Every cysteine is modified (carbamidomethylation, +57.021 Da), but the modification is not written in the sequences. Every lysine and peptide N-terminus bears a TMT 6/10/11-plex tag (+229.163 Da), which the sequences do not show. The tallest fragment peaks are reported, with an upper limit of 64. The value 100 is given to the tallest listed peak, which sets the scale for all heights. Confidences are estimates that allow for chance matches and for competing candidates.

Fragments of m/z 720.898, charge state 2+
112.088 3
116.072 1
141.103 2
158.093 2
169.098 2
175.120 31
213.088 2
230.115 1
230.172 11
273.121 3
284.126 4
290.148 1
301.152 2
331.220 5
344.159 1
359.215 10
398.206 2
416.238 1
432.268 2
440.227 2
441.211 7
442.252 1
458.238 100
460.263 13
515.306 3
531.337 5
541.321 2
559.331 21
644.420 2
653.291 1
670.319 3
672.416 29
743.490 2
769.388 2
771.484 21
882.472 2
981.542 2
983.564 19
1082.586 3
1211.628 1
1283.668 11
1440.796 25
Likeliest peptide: ETVIVPDPADR (99%)
PTMs: only the fixed ones
Share of listed intensity explained: 94%
Cleavages seen: 8 of 10
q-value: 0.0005
Stretches of unproven order: P6-D7, P8-A9
Annotation:
175.120 y1
290.148 y2
458.238 y4
670.319 y6
769.388 y7
882.472 y8
981.542 y9
1082.586 y10
359.215 b1
460.263 b2
559.331 b3
672.416 b4
771.484 b5
983.564 b7
158.093 y1-NH3
273.121 y2-NH3
344.159 y3-NH3
440.227 y4-H2O
441.211 y4-NH3
653.291 y6-NH3
442.252 b2-H2O
541.321 b3-H2O
331.220 a1
432.268 a2
531.337 a3
644.420 a4
743.490 a5
1440.796 precursor
141.103 int. PA-CO
169.098 int. PA
213.088 int. PD
284.126 int. DPA
112.088 Imm-R-NH3
230.172 tag ion

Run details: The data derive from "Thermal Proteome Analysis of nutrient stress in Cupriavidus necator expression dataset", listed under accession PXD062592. The biological source of the sample is Cupriavidus necator H16. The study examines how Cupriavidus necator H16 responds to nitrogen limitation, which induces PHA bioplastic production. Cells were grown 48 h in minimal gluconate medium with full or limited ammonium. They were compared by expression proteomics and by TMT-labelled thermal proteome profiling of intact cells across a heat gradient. The sample: strain: H16; material: cells. Digestion of the proteins employed trypsin. Instrument = Q Exactive. The software merged each recognised isotope cluster into one peak at charge 1.